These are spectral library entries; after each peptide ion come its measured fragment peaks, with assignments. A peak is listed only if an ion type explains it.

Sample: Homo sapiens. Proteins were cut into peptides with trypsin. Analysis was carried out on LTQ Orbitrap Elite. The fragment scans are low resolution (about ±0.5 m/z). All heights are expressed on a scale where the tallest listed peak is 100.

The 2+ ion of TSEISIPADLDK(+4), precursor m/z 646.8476
[413.10,5] "b4-H2O+"
[431.11,12] "b4+"
[500.16,12] "b5-H2O+"
[553.06,10] "y10++"
[613.29,26] "b6-H2O+"
[637.96,100] "p-H2O++"
[662.36,76] "y6+"
[663.34,23] "y6+ M+1"
[700.48,6] "a7+"
[775.47,22] "y7+"
[862.42,42] "y8+"
[863.40,19] "y8+ M+1"
[914.48,4] "b9+"
[975.59,11] "y9+"
How sure: confident

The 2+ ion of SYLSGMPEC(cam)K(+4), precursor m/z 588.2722
[223.08,17] "a2+"
[251.05,16] "b2+"
[311.18,3] "y2+"
[364.17,12] "b3+"
[423.26,18] "a4+"
[451.13,10] "b4+"
[463.26,13] "y8++"
[508.22,6] "b5+"
[537.28,49] "y4+"
[538.43,6] "y4+ M+1"
[578.96,100] "p-H2O++"
[621.26,13] "b6-H2O+"
[639.29,22] "b6+"
[640.29,3] "b6+ M+1"
[668.31,9] "y5+"
[725.34,23] "y6+"
[812.36,44] "y7+"
[813.32,5] "y7+ M+1"
[865.43,4] "b8+"
[925.50,26] "y8+"
[926.49,4] "y8+ M+1"
[1025.50,4] "b9+"
How sure: confident

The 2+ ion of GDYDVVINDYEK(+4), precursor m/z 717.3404
[280.31,3] "y2+"
[443.41,5] "y3+"
[451.26,9] "b4+"
[522.29,10] "a5+"
[532.22,11] "b5-H2O+"
[550.23,51] "b5+"
[551.23,8] "b5+ M+1"
[558.35,10] "y4+"
[631.31,19] "b6-H2O+ or y10++"
[649.33,45] "b6+"
[672.36,54] "y5+"
[762.31,38] "b7+"
[763.39,6] "b7+ M+1"
[785.43,77] "y6+"
[786.30,10] "y6+ M+1"
[867.55,9] "y7-NH3+"
[876.43,8] "b8+"
[884.48,100] "y7+"
[983.55,16] "y8+"
[1098.61,7] "y9+"
[1137.65,2] "b10-NH3+"
[1154.63,3] "b10+"
[1283.57,7] "b11+"
[1284.73,3] "b11+ M+1"
How sure: confident